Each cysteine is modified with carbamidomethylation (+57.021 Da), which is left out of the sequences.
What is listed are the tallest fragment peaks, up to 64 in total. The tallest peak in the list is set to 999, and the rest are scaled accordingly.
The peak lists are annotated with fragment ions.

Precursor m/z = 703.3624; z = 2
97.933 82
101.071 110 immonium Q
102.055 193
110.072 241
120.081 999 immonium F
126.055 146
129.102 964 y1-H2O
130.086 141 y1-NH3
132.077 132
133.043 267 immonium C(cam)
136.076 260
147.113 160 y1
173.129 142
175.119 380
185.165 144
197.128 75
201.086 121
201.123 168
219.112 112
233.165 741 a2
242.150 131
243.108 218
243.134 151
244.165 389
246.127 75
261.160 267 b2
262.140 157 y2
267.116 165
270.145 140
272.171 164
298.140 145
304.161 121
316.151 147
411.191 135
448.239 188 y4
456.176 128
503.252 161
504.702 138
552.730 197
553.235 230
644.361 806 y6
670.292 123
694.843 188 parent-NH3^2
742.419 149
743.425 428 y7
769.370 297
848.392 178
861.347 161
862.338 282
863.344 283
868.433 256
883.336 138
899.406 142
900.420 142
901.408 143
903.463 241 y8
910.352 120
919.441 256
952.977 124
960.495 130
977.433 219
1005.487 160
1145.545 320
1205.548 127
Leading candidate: FINQCVPVSVDK - almost certain
Modified residues: only the fixed ones
Chemical formula: C62H100N16O19S
Matched intensity: 39%
Cleavages seen: 7 of 11
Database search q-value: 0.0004
Organism: Nematostella vectensis
Measured neutral mass: 1404.710 Da
Residues whose order the peaks leave open: F1-I2, N3-Q4, P7-V8, S9-V10

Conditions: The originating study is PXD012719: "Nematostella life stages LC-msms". Organism of origin: Nematostella vectensis. Enzyme used for proteolysis: trypsin. The peptide ions were fragmented by HCD; the mass spectrometer was Q Exactive.